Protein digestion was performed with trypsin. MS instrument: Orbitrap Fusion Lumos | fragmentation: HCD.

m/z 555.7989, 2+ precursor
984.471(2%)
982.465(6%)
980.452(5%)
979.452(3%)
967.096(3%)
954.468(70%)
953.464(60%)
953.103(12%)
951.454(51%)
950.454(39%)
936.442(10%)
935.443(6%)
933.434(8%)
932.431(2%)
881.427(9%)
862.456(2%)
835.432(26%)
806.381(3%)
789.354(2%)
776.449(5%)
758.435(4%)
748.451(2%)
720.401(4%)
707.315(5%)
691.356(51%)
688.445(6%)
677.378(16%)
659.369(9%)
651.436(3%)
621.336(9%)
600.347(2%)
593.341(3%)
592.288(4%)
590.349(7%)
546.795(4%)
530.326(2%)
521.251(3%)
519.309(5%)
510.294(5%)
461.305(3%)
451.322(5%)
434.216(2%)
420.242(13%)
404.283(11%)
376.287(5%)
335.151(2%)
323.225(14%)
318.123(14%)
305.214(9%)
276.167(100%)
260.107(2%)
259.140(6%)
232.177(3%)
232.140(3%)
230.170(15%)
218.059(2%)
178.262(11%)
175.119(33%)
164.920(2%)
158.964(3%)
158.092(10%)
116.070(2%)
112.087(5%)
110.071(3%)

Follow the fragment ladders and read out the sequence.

The precursor is at m/z 555.7989, its charge is 2+, and its neutral mass is 1109.583 Da.

The y-ion series, read from the C-terminus, with a start of 19.018 (water plus a proton):
y1 175.119: +156.101 = R
y2 335.151: +160.032 = C(+57.02)
y3 434.216: +99.065 = V
y4 521.251: +87.035 = S
y5 592.288: +71.037 = A
y6 691.356: +99.068 = V
How far from the last y ion to MH+? 419.23 = D with the terminal +304.21

Starting from a proton (1.007), the b series reads from the N-terminus:
b1 420.242: +419.235 = D with the terminal +304.21
b2 519.309: +99.067 = V
b3 590.349: +71.040 = A
b4 677.378: +87.029 = S
b5 776.449: +99.071 = V
Beyond the last b ion, up to the whole peptide (MH+, less water): 316.13 = tentatively C(+57.02) + R, order unknown

The matching peptide is [TMTpro]-DVASVC[Carbamidomethyl]R; 1109.582 Da is its calculated mass.

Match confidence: very strong
Assignments:
ion	m/z
y1	175.119
y2	335.151
y3	434.216
y4	521.251
y5	592.288
y6	691.356
b1	420.242
b2	519.309
b3	590.349
b4	677.378
b5	776.449
y1-NH3	158.092
y2-NH3	318.123
b4-H2O	659.369
b5-H2O	758.435
a5	748.451
prec-H2O++	546.795
imm. R-NH3	112.087
whole tag	305.214